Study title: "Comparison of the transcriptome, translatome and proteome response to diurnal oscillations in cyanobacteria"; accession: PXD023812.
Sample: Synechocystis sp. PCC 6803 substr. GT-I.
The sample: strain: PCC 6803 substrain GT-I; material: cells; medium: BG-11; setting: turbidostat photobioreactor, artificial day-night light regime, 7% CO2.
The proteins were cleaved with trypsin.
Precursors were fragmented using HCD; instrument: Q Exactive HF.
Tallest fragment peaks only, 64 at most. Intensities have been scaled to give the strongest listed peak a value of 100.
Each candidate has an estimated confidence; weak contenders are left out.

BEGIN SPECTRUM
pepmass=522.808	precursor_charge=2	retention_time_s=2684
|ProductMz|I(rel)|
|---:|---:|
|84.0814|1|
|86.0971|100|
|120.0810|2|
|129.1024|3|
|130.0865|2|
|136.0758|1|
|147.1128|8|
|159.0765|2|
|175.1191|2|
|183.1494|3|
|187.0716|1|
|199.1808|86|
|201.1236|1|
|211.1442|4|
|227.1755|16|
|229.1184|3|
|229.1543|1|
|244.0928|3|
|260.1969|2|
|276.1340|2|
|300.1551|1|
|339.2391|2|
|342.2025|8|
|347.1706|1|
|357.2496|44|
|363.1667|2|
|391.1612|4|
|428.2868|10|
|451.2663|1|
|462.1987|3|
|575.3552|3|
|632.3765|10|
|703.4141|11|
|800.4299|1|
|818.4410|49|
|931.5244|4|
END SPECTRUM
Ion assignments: 84.0814: imm. K-NH3, 86.0971: imm. L/I, 120.0810: imm. F, 129.1024: y1-H2O, 130.0865: y1-NH3, 147.1128: y1, 159.0765: int(DA-CO), 183.1494: int(PL-CO), 187.0716: int(DA), 199.1808: a2, 201.1236: int(ID-CO), 211.1442: int(PL), 227.1755: b2, 229.1184: int(ID), 244.0928: int(DAG), 260.1969: y2, 276.1340: int(AGF), 300.1551: int(IDA), 339.2391: y3-H2O, 342.2025: b3, 347.1706: int(AGFA), 357.2496: y3, 391.1612: int(DAGF), 428.2868: y4, 575.3552: y5, 632.3765: y6, 703.4141: y7, 800.4299: y8-H2O, 818.4410: y8, 931.5244: y9
Call: LIDAGFAPLK (confidence 0.99)
PTMs: none
Calculated monoisotopic mass: 1043.6015 Da
Matched intensity: 97%
Backbone bonds with an ion: 9 of 9
Observed mass: 1043.601 Da
Order not shown by the fragments: none